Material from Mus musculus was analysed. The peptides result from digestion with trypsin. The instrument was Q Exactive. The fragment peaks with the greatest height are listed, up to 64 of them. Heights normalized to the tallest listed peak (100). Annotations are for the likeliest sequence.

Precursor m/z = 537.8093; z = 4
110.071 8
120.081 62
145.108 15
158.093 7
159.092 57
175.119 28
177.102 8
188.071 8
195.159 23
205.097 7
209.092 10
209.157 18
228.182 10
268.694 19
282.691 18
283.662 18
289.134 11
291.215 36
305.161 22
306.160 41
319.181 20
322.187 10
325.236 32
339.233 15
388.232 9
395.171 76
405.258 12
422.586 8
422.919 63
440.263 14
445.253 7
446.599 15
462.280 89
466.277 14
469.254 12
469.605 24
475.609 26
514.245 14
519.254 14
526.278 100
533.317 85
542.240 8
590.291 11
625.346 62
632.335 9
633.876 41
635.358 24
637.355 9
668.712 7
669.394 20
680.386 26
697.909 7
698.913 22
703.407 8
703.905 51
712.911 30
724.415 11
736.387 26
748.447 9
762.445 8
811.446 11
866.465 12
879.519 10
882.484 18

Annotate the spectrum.
175.119 y1+ +R, 322.187 y2+ +F, 469.254 y3+ +F, 526.278 y4+ +G, 625.346 y5+ +V, 724.415 y6+ +V, 811.446 y7+ +S, 882.484 y8+ +A, 635.358 y10++ +K[iTRAQ4plex]D, 736.387 y12++ +SD, 866.465 y14++ +FI, 209.157 b1++ +[iTRAQ4plex]-K[iTRAQ4plex], 282.691 b2++ +F, 339.233 b3++ +I, 879.519 b5+ +SD, 440.263 b5++, 633.876 b7++ +K[iTRAQ4plex]D, 422.919 b7+++, 669.394 b8++ +A, 446.599 b8+++, 712.911 b9++ +S, 475.609 b9+++, 762.445 b10++ +V, 158.093 y1-NH3+, 305.161 y2-NH3+, 703.905 b9-H2O++, 177.102 int(GF-CO), 205.097 int(GF), 388.232 int(DK[iTRAQ4plex]), 590.291 int(SDK[iTRAQ4plex]D), 120.081 imm(F), 145.108 cleaved tag

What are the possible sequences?
[iTRAQ4plex]-K[iTRAQ4plex]FISDK[iTRAQ4plex]DASVVGFFR
Match confidence: firm, 99%

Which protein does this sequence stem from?
Protein disulfide-isomerase A3 (Pdia3, P27773), residues 147 to 161.

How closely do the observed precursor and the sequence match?
The deviation from the calculated m/z of 537.8099 is -1.1 ppm.

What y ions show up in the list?
y1, y2, y3, y4, y5, y6, y7, y8, y10, y12 and y14.

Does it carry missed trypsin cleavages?
Count: 2. Location: after K1 and K6.